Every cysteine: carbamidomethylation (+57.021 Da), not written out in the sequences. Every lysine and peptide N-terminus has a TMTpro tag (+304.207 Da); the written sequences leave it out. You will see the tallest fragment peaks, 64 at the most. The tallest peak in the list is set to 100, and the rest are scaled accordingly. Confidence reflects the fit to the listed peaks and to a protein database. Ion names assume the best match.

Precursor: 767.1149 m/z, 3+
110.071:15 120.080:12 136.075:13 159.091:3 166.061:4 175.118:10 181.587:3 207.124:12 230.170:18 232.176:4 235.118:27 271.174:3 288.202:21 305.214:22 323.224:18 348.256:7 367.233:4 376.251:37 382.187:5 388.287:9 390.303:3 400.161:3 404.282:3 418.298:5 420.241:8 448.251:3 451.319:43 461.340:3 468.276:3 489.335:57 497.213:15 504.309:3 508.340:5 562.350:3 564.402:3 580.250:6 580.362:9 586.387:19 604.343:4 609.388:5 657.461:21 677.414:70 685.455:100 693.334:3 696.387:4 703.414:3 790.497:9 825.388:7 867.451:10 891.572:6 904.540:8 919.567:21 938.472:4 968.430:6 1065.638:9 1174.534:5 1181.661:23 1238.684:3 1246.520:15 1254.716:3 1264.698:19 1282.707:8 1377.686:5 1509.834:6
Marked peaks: 451.319 -> y1 +K, 580.362 -> y2 +E, 677.414 -> y3 +P, 790.497 -> y4 +L, 904.540 -> y5 +N, 376.251 -> b1 +A, 489.335 -> b2 +L, 586.387 -> b3 +P, 685.455 -> b4 +V, 919.567 -> b6 +PH, 1181.661 -> b8 +FD, 1282.707 -> b9 +T, 1509.834 -> b11 +IN, 562.350 -> y2-H2O, 1264.698 -> b9-H2O, 348.256 -> a1, 461.340 -> a2, 657.461 -> a4, 891.572 -> a6, 1254.716 -> a9, 207.124 -> internal PH-CO, 235.118 -> internal PH, 382.187 -> internal PHF, 400.161 -> internal HFD, 497.213 -> internal PHFD, 693.334 -> internal PVPHFD, 110.071 -> immonium H, 120.080 -> immonium F, 305.214 -> cleaved tag
Ranked matches:
  ALPVPHFDTINLPEK (near certain)
Modified residues: only the fixed ones
Explained intensity: 71%
Source protein: Targeting protein for Xklp2 (Tpx2, A2APB8)

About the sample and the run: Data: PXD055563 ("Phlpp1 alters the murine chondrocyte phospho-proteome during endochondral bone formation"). The sample material stems from Mus musculus. The sample: material: chondrocytes; extract: total protein (unenriched); fraction: 01. Proteolysis was carried out with trypsin. The peptides were measured on Orbitrap Fusion Lumos.